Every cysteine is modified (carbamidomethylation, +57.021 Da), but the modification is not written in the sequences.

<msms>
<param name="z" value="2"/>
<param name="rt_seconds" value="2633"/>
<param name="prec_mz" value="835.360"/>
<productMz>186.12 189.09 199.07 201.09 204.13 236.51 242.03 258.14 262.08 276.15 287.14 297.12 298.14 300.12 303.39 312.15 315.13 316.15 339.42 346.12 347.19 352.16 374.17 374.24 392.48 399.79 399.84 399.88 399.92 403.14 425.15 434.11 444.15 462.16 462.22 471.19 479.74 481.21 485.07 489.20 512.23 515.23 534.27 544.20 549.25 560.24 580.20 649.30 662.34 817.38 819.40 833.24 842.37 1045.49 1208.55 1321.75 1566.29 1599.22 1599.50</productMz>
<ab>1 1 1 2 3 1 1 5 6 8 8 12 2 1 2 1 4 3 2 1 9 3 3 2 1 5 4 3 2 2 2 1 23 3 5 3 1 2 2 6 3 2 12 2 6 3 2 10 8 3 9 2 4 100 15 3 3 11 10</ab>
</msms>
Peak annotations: y2 +GK 204.13, y4 +GL 374.24, y5 +C 534.27, y6 +D 649.30, y8 +GI 819.40, y10 +PE 1045.49, y11 +Y 1208.55, b2 +EA 201.09, b3 +N 315.13, b4 +M[+15.9949] 462.16, y2-18 186.12, b3-18 297.12, b4-18 444.15, internal-NM[+15.9949] 262.08, internal-NM[+15.9949]Y 425.15, internal-PEGID 512.23
Candidate sequences:
  EANM[+15.9949]YPEGIDCGLGK | 99%
Formula: C69H108N18O26S2
Theoretical neutral mass: 1668.7124 Da
Intensity explained: 58%
Bonds covered: 9 of 14
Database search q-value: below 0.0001
From protein: Putative endoplasmic reticulum oxidoreductin 1 (ERO1) (A0A3Q0KKU1)
Position in protein: 122-136
Order not fixed by the main ion series: E1-A2, P6-E7, G8-I9, G12-L13, G14-K15

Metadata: Species sampled: Schistosoma mansoni. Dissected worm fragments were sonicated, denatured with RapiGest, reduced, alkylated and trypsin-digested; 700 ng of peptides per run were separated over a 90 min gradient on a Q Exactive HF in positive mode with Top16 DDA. Conditions of this sample: material: esophageal fragment of adult worm; time: adult, 45 days after mouse infection. Proteins were digested with trypsin. The mass spectrometer used for acquisition was Q Exactive HF.